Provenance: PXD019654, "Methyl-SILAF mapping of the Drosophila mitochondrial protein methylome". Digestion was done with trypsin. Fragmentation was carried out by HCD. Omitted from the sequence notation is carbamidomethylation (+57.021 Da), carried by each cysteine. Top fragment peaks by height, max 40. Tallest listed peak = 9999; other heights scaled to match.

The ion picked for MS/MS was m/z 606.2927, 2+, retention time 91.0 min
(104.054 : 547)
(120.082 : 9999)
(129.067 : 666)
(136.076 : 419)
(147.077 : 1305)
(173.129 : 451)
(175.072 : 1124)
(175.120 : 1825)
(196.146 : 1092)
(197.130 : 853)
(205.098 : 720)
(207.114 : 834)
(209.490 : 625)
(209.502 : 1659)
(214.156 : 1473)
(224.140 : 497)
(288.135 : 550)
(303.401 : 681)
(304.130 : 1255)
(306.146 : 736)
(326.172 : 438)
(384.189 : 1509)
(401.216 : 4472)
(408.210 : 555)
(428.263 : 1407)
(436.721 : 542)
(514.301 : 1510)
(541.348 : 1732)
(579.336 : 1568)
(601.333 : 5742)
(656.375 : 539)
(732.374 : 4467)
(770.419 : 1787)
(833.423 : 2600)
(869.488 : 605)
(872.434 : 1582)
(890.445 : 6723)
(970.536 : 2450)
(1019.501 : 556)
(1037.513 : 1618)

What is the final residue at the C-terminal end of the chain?
R, that is, arginine.

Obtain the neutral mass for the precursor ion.
1210.571 Da, calculated as (m/z − 1.00728) × 2.

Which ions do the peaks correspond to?
y1 +R = 175.120, y3 +PE = 401.216, y4 +L = 514.301, y5 +S = 601.333, y6 +M = 732.374, y7 +T = 833.423, y8 +G = 890.445, y9 +F = 1037.513, b2 +SS = 175.072, y3-NH3 = 384.189, y7-H2O^2 = 408.210, y8-H2O = 872.434, y8-H2O^2 = 436.721, y9-H2O = 1019.501, b3-H2O = 304.130, a2 = 147.077, FG internal = 205.098, FGT-H2O internal = 288.135, FGT internal = 306.146, imm. M = 104.054, imm. F = 120.082

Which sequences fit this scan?
1. SSFGTMSLPER, probability 99%

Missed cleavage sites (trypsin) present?
None were missed.